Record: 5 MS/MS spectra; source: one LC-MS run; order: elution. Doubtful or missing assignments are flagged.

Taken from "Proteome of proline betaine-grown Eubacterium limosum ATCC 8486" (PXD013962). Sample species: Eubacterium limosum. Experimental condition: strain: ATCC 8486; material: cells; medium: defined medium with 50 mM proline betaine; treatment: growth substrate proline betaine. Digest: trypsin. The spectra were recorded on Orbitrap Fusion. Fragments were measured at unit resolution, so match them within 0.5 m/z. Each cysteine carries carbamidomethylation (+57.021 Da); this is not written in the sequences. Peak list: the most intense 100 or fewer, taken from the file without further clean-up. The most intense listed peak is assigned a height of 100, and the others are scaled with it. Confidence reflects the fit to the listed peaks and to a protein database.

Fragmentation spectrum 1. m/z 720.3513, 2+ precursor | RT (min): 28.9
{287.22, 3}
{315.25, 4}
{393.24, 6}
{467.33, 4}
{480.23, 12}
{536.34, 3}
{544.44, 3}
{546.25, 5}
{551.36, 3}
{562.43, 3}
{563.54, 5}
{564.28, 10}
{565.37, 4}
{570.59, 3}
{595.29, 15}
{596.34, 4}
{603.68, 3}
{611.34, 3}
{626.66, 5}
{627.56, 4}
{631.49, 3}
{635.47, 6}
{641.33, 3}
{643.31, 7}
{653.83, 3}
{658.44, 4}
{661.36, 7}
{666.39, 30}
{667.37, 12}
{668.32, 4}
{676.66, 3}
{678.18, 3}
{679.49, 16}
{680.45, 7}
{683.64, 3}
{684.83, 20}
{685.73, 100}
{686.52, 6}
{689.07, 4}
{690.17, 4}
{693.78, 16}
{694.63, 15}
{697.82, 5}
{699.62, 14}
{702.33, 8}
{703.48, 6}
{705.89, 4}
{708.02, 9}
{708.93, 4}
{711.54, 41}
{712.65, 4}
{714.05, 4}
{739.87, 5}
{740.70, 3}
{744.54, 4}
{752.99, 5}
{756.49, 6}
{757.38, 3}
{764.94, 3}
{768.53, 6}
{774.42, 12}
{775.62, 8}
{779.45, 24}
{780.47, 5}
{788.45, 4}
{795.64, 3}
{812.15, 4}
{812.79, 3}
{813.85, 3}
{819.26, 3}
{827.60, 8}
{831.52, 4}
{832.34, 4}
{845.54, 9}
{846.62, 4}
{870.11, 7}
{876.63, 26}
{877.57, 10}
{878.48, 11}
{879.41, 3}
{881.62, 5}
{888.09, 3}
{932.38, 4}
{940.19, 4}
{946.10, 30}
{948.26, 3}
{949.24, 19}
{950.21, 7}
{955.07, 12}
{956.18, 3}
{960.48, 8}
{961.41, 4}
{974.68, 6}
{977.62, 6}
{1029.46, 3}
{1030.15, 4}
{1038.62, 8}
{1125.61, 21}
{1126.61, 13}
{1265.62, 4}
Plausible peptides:
1) ISVDSCLGGGTAFR, possible, 45%
Observed mass: 1438.688 Da
Matched peaks:
mz,ion
393.24,y3+
551.36,y5+
711.54,p-H2O++
832.34,b8+
946.10,b10+
1029.46,b11-H2O+
1265.62,b13+

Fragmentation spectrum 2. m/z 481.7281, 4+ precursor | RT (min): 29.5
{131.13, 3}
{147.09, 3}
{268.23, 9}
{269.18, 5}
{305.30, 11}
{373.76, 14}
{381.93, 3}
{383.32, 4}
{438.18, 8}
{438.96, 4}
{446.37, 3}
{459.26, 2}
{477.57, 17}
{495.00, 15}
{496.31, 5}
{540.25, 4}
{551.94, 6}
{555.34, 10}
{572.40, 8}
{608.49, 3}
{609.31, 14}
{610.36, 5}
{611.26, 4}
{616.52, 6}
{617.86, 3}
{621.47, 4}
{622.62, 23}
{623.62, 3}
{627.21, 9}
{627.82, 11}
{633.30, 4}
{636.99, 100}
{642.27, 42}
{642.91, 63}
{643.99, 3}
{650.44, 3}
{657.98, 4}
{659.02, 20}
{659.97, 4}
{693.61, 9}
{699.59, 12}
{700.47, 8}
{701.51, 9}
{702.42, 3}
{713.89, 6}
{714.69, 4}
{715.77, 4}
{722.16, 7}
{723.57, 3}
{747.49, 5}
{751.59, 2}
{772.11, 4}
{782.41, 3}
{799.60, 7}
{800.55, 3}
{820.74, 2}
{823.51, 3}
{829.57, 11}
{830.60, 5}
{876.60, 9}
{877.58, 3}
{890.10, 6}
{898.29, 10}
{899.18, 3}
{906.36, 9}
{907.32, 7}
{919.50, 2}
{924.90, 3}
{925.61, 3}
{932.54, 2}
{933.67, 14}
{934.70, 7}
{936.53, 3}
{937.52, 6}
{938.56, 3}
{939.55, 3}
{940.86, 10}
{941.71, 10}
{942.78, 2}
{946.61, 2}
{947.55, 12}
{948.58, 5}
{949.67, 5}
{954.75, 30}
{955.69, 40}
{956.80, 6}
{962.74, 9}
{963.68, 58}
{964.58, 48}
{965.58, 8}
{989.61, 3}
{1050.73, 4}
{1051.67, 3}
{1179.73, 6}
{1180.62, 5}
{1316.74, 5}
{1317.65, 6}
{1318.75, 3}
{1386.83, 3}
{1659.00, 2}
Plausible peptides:
1) EFMDAVINLEHEPDHK, unlikely, 30%
Observed mass: 1922.883 Da
Matched peaks:
mz,ion
147.09,y1+
373.76,y9+++
477.57,p-H2O++++
496.31,y4+
616.52,y10++
650.44,b11++
701.51,y12++
898.29,y15++

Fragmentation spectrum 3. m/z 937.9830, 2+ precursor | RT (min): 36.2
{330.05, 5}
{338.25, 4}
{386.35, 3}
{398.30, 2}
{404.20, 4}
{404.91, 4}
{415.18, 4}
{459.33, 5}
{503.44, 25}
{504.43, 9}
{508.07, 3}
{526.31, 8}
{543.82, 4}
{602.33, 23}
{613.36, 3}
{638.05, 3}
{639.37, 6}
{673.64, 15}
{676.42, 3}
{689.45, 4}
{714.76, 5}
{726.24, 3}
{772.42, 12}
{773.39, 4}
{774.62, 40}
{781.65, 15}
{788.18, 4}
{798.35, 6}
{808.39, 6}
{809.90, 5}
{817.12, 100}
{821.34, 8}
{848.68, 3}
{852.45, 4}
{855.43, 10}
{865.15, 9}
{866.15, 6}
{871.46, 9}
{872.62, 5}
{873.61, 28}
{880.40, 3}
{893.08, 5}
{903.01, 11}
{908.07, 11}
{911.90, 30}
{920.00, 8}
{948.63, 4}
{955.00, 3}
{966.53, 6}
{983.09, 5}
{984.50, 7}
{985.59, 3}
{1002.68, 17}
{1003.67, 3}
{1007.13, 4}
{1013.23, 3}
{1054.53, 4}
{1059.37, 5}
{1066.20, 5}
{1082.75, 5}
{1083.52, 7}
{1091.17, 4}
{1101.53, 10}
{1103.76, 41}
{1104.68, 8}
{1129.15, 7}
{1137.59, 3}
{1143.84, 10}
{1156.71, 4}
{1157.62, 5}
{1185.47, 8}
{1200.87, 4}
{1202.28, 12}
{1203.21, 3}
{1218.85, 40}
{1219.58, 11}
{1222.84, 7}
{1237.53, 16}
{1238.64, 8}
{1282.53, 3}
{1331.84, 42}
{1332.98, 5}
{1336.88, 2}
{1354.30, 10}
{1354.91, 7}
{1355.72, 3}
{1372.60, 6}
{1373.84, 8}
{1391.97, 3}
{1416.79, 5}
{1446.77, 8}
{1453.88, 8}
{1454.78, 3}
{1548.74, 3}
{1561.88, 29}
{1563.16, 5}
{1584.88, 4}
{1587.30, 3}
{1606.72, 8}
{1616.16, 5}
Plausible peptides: no confident match
Observed mass: 1873.951 Da

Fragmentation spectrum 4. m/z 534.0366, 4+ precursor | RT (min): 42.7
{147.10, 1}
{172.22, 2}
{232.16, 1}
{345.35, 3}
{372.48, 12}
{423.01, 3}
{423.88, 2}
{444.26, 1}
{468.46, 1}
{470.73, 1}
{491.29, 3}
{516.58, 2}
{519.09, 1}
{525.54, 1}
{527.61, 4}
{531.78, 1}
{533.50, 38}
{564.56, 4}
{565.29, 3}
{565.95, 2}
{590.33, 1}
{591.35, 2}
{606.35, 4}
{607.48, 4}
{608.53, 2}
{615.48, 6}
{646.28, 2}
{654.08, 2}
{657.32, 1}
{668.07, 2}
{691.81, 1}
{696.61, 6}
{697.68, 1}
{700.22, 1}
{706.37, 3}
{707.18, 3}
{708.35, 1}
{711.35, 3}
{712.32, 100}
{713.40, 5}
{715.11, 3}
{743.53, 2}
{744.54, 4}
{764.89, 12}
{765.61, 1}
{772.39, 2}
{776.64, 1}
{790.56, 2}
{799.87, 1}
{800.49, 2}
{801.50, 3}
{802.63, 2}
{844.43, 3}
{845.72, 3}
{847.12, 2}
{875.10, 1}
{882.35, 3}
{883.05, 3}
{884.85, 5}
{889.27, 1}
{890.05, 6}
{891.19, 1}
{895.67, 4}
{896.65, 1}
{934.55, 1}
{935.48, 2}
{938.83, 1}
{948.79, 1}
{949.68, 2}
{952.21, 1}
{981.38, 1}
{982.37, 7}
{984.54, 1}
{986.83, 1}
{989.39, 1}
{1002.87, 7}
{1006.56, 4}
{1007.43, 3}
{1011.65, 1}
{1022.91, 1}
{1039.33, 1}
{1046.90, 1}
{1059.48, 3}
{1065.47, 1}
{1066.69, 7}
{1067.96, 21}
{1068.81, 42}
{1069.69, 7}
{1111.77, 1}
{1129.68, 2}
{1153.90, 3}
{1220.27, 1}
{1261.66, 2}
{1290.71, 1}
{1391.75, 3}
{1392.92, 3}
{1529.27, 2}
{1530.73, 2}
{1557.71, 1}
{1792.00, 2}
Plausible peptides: unassigned
Observed mass: 2132.117 Da

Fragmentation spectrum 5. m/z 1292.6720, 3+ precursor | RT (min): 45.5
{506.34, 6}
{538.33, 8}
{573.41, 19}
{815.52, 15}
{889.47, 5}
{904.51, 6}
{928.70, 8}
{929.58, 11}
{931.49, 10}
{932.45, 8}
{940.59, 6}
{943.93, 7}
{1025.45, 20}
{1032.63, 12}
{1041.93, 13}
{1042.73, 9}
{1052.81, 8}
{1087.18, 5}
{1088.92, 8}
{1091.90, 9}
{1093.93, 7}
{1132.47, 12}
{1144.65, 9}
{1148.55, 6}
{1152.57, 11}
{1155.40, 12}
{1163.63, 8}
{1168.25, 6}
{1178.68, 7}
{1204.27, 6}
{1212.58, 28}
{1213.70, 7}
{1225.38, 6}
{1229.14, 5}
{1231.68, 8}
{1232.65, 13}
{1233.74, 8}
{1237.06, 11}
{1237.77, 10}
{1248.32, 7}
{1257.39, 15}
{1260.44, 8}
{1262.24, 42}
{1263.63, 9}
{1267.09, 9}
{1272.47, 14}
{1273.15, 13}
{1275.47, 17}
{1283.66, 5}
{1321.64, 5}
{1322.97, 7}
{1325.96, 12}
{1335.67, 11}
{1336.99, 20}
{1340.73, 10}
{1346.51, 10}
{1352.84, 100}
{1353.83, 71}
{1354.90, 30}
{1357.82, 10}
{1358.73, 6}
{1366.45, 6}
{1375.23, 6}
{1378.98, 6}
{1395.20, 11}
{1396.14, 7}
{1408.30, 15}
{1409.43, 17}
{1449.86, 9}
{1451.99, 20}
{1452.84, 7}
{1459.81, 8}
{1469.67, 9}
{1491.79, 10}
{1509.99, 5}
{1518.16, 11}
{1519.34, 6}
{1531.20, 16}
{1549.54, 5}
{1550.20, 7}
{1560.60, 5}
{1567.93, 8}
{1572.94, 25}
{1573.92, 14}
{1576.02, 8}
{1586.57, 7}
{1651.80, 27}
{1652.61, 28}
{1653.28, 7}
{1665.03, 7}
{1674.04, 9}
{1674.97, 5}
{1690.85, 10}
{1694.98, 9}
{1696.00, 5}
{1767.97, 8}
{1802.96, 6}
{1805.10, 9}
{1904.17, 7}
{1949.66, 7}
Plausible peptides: unknown
Observed mass: 3874.994 Da